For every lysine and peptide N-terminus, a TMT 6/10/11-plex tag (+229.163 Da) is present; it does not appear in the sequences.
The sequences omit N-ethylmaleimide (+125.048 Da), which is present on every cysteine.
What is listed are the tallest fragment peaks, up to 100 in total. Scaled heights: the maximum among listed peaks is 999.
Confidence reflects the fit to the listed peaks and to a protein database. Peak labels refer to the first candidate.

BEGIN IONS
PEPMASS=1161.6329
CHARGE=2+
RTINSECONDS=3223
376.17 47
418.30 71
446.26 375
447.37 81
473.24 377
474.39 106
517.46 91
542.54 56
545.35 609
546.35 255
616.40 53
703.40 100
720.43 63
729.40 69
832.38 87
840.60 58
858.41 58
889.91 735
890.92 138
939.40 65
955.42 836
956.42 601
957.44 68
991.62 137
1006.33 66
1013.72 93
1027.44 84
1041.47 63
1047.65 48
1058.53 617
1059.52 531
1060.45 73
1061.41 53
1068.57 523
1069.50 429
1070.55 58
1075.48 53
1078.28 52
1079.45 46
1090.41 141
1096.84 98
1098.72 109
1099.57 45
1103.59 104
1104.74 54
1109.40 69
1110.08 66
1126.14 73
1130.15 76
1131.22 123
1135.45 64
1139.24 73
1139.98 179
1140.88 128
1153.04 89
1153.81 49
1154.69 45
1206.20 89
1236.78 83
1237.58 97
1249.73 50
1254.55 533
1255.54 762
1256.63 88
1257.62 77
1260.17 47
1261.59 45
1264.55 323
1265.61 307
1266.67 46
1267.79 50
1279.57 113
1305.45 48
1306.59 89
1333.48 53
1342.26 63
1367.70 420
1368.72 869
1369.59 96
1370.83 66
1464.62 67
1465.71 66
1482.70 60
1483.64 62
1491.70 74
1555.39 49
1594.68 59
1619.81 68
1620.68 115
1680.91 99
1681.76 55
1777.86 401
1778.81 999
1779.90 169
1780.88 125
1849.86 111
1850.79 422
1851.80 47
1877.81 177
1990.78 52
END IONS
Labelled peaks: 376.17 = y_1 +K | 473.24 = y_2 +P | 703.40 = y_4 +TE | 832.38 = y_5 +E | 1058.53 = y_7 +PE | 1254.55 = y_9 +PV | 1367.70 = y_10 +I | 1482.70 = y_11 +D | 1680.91 = y_13 +PT | 1777.86 = y_14 +P | 889.91 = y_14++ | 446.26 = b_2 +SE | 545.35 = b_3 +V | 955.42 = b_7 | 1068.57 = b_8 +I | 1264.55 = b_10 +PV | 1619.81 = b_13 +PEE | 1849.86 = b_15 +TE | 1041.47 = y_7-NH3 | 1237.58 = y_9-NH3 | 1464.62 = y_11-H2O | 418.30 = a_2 | 447.37 = b_2 isotope | 474.39 = y_2 isotope | 546.35 = b_3 isotope | 956.42 = b_7 isotope | 1069.50 = b_8 isotope | 1265.61 = b_10 isotope | 1483.64 = y_11 isotope | 1681.76 = y_13 isotope
ID: SEVPPTDIPVPEETEPK 99%
Modified residues: only the fixed ones
Formula: C98[13C]8H170N20[15N]2O35
Explained intensity: 50%
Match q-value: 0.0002
Observed mass: 2321.251 Da

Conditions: Source species: Mus musculus. Protein digestion was performed with trypsin. Acquired on LTQ Orbitrap Velos with CID. Low-resolution MS/MS; allow 0.5 m/z on fragment masses.